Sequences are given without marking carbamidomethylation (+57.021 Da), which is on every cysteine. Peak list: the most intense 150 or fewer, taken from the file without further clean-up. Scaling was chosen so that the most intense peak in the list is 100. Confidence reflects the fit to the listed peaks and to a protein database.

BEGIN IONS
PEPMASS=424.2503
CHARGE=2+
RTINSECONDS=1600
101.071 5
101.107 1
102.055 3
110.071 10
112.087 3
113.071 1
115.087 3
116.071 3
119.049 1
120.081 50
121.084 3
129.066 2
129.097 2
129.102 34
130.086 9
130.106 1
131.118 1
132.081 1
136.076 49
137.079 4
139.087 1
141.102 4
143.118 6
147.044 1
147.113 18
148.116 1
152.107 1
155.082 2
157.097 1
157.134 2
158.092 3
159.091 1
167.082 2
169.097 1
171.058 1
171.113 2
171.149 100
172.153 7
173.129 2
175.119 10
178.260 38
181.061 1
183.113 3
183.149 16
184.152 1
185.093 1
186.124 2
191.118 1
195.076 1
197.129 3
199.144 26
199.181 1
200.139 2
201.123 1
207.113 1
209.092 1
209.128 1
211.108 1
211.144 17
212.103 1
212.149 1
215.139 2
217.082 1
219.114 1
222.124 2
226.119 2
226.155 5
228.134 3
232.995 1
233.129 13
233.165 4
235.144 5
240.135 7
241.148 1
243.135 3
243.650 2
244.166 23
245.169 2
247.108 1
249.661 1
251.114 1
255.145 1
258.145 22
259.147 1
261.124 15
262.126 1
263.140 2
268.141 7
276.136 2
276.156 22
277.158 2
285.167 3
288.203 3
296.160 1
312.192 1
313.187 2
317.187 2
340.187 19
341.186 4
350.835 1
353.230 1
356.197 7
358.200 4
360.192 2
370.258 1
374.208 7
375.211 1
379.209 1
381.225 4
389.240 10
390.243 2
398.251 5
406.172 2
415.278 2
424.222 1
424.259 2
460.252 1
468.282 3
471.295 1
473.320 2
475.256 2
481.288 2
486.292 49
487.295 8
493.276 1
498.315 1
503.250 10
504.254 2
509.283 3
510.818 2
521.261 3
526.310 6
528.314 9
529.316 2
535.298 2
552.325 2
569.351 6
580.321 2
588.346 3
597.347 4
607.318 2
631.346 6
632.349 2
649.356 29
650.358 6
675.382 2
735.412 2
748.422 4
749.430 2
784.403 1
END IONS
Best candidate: VVYPLEK (secure)
Precursor mass error: +1.1 ppm | Explained intensity: 60% | Cleavages seen: 6 of 6 | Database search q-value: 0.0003 | From protein: H/ACA ribonucleoprotein complex subunit DKC1 (DKC1, O60832) | Protein positions: 285-291 | Species: Homo sapiens | Precursor neutral mass: 846.486 Da | Residues the ladder does not order: none
Fragment ions: Imm-K = 101.107, Imm-E = 102.055, y1-18 = 129.102, y1-17 = 130.086, y1-18 iso1 = 130.106, Imm-Y = 136.076, Imm-Y iso1 = 137.079, y1 = 147.113, y1 iso1 = 148.116, a2 = 171.149, a2 iso1 = 172.153, int PL-28 = 183.149, int PL-28 iso1 = 184.152, b2 = 199.144, int PL = 211.144, int PL iso1 = 212.149, int LE-28 = 215.139, int YP-28 = 233.129, int VY-28 = 235.144, int LE = 243.135, y4^2+ = 243.650, y2-18 = 258.145, y2-18 iso1 = 259.147, int YP = 261.124, int YP iso1 = 262.126, int VY = 263.140, y2 = 276.156, y2 iso1 = 277.158, int PLE = 340.187, int VYP = 360.192, int YPL = 374.208, int YPL iso1 = 375.211, y3 = 389.240, y3 iso1 = 390.243, y4-18 = 468.282, y4 = 486.292, y4 iso1 = 487.295, int YPLE = 503.250, int YPLE iso1 = 504.254, y5-18 = 631.346, y5-18 iso1 = 632.349, y5 = 649.356, y5 iso1 = 650.358, y6 = 748.422, y6 iso1 = 749.430

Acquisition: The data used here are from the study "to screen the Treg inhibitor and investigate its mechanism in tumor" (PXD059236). This sample is of Homo sapiens origin. The sample: strain: HEK293T expressing RUNX1-Clu-Myc; genotype: overexpression of RUNX1-Clu-Myc; treatment: MG132 then Lanatoside C; dose: MG132 5 µM; time: MG132 1 h, then Lanatoside C 6 h. The proteins had been digested by trypsin. Peptides were fragmented with HCD and the spectra were recorded on Orbitrap Fusion Lumos.